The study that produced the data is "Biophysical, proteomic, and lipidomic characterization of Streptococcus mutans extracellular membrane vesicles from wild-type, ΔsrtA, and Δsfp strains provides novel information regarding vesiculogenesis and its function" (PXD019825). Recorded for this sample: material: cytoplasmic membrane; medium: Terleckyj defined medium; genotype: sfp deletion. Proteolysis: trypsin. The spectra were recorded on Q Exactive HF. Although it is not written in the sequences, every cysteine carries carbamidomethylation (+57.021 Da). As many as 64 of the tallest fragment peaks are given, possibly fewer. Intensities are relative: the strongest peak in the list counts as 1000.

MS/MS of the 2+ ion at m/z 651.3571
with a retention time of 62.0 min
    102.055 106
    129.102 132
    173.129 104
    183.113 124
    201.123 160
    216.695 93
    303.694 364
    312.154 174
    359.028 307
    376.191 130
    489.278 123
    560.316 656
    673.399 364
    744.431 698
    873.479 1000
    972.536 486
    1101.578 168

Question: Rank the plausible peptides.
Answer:
  ISEVEAIALGGSR, probability 0.99

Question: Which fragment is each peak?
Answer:
376.191: y(4)
489.278: y(5)
560.316: y(6)
673.399: y(7)
744.431: y(8)
873.479: y(9)
972.536: y(10)
1101.578: y(11)
201.123: b(2)
183.113: b(2)-H2O
312.154: b(3)-H2O
173.129: a(2)
102.055: imm E

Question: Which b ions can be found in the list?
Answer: b2.

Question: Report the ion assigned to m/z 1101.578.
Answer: m/z 1101.578, ion y(11), the last 11 residues (EVEAIALGGSR), charge 1+.